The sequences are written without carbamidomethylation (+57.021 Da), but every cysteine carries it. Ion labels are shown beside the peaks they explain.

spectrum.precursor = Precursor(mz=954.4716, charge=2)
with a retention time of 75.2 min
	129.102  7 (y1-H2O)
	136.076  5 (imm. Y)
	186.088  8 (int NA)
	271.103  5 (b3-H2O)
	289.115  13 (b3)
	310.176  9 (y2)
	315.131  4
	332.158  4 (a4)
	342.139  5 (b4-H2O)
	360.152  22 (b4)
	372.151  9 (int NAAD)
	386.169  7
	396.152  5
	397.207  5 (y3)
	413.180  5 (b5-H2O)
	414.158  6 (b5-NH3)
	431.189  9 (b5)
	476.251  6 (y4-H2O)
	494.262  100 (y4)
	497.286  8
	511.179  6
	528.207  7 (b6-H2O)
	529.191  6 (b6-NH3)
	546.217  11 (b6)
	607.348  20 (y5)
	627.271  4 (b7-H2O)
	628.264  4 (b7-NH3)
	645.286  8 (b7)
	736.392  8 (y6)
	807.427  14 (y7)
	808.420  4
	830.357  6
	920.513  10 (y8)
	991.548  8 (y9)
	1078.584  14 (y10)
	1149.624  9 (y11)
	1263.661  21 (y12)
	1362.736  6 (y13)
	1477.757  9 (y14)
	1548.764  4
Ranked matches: {"SSNAADVNASALAEIPSYK": "secure"}
Elemental formula: C81H130N22O31
Monoisotopic mass: 1906.9272 Da
Matched intensity: 90%
Cleavages seen: 15 of 18
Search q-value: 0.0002
Observed mass: 1906.929 Da
Order taken from the database: S1-N3, Y18-K19

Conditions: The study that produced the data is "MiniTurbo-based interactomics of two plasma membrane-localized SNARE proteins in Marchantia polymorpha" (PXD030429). The sample derives from Marchantia polymorpha. Digestion was done with trypsin. Which instrument and fragmentation? Q Exactive and HCD.